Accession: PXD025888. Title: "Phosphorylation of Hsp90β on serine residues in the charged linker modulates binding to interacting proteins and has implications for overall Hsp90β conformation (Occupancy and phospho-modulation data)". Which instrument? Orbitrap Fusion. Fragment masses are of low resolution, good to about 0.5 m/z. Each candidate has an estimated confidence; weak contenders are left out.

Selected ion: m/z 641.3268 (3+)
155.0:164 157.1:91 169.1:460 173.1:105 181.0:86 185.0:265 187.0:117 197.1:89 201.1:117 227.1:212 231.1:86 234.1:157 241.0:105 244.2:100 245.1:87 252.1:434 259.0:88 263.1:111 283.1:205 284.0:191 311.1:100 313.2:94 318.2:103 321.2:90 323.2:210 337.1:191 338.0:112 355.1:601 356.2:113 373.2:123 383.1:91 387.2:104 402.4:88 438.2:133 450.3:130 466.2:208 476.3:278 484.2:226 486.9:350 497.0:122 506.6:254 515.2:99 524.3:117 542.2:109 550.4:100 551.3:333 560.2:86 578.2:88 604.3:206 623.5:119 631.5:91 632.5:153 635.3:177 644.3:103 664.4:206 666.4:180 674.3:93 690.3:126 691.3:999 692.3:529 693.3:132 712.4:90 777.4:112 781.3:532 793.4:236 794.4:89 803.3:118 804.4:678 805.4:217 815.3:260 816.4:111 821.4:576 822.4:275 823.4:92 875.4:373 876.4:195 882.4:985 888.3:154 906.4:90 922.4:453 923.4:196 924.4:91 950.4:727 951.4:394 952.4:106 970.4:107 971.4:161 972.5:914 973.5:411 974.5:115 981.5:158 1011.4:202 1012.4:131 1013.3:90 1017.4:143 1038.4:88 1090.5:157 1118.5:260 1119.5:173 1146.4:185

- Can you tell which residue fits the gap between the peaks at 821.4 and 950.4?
  Measured gap 129.0 versus residue mass 129.0: a match to glutamate (E).

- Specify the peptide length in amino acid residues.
  It contains 18 residues.

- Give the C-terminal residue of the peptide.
  Arginine (R).

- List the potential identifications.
  LR(+10.01)GPSGGGEEPALSQYQR(+10.01) - very high, 99%

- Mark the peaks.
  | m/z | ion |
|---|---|
| 169.1 | b(3)++ |
| 185.0 | y(1) |
| 252.1 | a(2) |
| 263.1 | b(2)-NH3 |
| 313.2 | y(2) |
| 318.2 | b(7)++ |
| 337.1 | b(3) |
| 476.3 | y(3) |
| 486.9 | y(8)++ |
| 524.3 | b(11)++ |
| 551.3 | y(9)++ |
| 560.2 | b(12)++ or b(6)-H2O |
| 578.2 | b(6) |
| 604.3 | y(4) |
| 644.3 | y(11)++ |
| 674.3 | b(8)-H2O or y(5)-NH3 |
| 691.3 | y(5) |
| 793.4 | y(15)++ |
| 804.4 | y(6) |
| 821.4 | b(9) |
| 822.4 | b(9) isotope |
| 875.4 | y(7) |
| 876.4 | y(7) isotope |
| 950.4 | b(10) |
| 951.4 | b(10) isotope |
| 972.5 | y(8) |
| 973.5 | y(8) isotope |
| 1118.5 | b(12) |
| 1119.5 | b(12) isotope |

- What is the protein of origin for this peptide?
  Nuclear pore complex protein Nup88 (NUP88, Q99567), residues 83 to 100.

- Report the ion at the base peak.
  That peak, m/z 691.3, is y(5): the last 5 residues (SQYQR), charge 1+.

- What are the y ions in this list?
  y1, y2, y3, y4, y5, y6, y7, y8, y9, y11 and y15.